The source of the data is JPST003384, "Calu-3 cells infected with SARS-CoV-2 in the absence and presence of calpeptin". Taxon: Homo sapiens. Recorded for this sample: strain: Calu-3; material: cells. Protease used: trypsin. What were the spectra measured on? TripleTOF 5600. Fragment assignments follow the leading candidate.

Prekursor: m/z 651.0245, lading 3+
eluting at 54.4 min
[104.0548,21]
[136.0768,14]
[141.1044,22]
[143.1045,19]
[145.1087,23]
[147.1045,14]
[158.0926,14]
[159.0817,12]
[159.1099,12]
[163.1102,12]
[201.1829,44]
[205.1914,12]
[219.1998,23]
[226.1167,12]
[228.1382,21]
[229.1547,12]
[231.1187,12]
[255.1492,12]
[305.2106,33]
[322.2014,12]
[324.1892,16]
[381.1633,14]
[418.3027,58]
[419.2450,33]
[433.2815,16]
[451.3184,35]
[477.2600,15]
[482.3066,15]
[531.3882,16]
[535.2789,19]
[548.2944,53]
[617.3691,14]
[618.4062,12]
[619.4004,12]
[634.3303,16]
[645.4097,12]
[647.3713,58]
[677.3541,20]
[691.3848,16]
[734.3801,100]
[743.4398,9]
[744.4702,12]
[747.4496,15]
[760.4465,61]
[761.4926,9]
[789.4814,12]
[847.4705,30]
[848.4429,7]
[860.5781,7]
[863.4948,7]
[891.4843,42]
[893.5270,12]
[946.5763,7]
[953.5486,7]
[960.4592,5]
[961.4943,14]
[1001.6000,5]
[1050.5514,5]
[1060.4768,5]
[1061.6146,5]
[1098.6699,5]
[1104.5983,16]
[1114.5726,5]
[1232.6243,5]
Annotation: immonium M at 104.0548, y1-NH3 at 158.0926, tag ion at 305.2106, b2 at 548.2944, b3 at 647.3713, y7 at 677.3541, y8 at 734.3801, b4 at 760.4465, y9 at 847.4705, a5 at 863.4948, b5 at 891.4843, y10 at 961.4943, b7 at 1104.5983
Candidate: [+304.2054]-NEVLMVNIGSLSTGGR (confidence 99%)
Mods: an iTRAQ 8-plex tag on the N-terminus | Formula: C75[13C]7H143N24[15N]O27S | Calculated mass: 1950.0511 Da | Explained intensity: 39% | Backbone bonds with an ion: 8 of 15 | Precursor neutral mass: 1950.052 Da